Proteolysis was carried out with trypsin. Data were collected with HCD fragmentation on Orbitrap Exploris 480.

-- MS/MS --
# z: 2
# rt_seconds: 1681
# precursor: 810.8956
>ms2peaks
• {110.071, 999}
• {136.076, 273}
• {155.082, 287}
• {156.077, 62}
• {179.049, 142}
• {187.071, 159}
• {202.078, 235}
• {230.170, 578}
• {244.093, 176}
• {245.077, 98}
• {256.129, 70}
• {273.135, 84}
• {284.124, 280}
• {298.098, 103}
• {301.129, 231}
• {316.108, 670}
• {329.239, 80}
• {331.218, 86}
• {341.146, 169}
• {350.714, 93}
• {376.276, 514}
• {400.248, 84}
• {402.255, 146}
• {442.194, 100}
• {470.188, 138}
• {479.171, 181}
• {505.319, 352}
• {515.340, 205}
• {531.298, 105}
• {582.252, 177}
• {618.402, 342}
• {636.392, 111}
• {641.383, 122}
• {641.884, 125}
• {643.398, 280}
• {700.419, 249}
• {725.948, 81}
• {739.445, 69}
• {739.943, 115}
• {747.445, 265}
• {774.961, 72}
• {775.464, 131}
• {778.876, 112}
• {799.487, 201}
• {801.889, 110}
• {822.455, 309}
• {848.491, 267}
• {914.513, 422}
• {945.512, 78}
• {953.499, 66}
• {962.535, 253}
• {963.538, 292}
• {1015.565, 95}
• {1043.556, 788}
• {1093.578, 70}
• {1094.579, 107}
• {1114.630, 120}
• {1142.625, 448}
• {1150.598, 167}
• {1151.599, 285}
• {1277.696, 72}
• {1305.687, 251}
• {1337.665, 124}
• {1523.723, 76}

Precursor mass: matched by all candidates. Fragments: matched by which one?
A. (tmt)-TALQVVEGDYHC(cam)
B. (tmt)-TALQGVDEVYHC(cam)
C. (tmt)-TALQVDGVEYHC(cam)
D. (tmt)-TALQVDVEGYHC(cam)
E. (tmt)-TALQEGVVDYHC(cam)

B fits best. The matched b and y ions number 9 for A, 13 for B, 10 for C, 9 for D and 9 for E.

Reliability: 99%
Fragment assignments: 110.071 (imm(H)); 1043.556 (b8); 316.108 (y2); 230.170 (tag ion); 1142.625 (b9); 914.513 (b7); 643.398 (b4); 136.076 (imm(Y)); 1305.687 (b10); 700.419 (b5); 301.129 (YH internal); 515.340 (b3); 799.487 (b6); 479.171 (y3); 402.255 (b2); 179.049 (y1); 1114.630 (a9); 801.889 (precursor-H2O(2+)); 298.098 (y2-H2O); 245.077 (DE internal); 1015.565 (a8); 331.218 (b1); 273.135 (YH-CO internal); 1277.696 (a10)